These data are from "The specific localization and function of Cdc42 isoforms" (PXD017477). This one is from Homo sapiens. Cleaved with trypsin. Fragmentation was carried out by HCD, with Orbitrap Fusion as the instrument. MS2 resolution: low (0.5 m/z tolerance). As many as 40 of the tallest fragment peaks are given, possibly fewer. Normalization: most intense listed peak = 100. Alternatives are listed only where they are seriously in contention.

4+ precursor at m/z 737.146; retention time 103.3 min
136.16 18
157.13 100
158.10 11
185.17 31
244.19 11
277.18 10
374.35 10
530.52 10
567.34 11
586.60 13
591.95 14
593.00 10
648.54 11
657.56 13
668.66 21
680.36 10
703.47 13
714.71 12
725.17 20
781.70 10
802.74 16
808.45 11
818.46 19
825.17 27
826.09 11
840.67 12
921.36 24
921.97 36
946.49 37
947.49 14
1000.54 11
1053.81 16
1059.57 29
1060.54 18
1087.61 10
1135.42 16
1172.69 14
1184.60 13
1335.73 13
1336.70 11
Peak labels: {"136.16": "imm Y", "157.13": "a2", "185.17": "b2", "374.35": "y3", "530.52": "y9^2", "668.66": "y11^2", "703.47": "y6", "725.17": "y12^2", "781.70": "y13^2", "802.74": "y20^3", "818.46": "y7", "825.17": "y14^2", "840.67": "y21^3 or b7", "921.36": "y23^3", "946.49": "y8", "947.49": "y8+i", "1000.54": "b17^2", "1053.81": "y18^2", "1059.57": "y9", "1060.54": "y9+i", "1135.42": "y19^2", "1172.69": "y10", "1184.60": "b10", "1335.73": "y11", "1336.70": "y11+i"}
Top hit: AILELHYSQELSLLYLLQDDVDRAK (confident)
PTMs: none | Chemical formula: C133H213N33O42 | Calculated monoisotopic mass: 2944.5546 Da | Explained intensity: 73% | Taxon: Homo sapiens | Observed mass: 2944.555 Da